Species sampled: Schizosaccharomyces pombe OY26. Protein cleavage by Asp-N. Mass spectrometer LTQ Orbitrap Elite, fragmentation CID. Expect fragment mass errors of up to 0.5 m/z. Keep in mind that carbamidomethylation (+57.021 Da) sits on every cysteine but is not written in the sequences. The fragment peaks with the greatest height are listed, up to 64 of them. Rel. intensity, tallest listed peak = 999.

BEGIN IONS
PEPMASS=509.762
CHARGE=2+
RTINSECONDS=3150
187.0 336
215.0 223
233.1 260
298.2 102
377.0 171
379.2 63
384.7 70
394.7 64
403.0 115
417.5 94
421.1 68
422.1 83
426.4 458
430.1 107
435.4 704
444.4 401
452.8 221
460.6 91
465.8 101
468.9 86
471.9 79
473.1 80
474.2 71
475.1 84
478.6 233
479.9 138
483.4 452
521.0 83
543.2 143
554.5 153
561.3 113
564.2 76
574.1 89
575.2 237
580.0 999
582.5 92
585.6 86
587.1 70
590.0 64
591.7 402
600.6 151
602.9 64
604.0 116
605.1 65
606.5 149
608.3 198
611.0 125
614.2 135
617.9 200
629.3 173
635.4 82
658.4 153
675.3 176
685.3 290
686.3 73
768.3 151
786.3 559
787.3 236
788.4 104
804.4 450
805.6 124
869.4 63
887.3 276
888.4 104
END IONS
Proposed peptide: DVENRATTL 99%
Molecular formula: C41H71N13O17; Calculated mass: 1017.5091 Da; Explained intensity: 33%; Bond coverage: 7 of 8; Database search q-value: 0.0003; Protein's organism: Schizosaccharomyces pombe; Precursor neutral mass: 1017.509 Da
Matched peaks: a_2 (187.0), b_2 (215.0), y_2 (233.1), a_4 (430.1), b_8^2 (444.4), y_5 (561.3), b_5 (614.2), y_6 (675.3), b_6 (685.3), b_6+i (686.3), b_7-H2O (768.3), b_7 (786.3), y_7 (804.4), y_7+i (805.6), b_8-H2O (869.4), b_8 (887.3), b_8+i (888.4)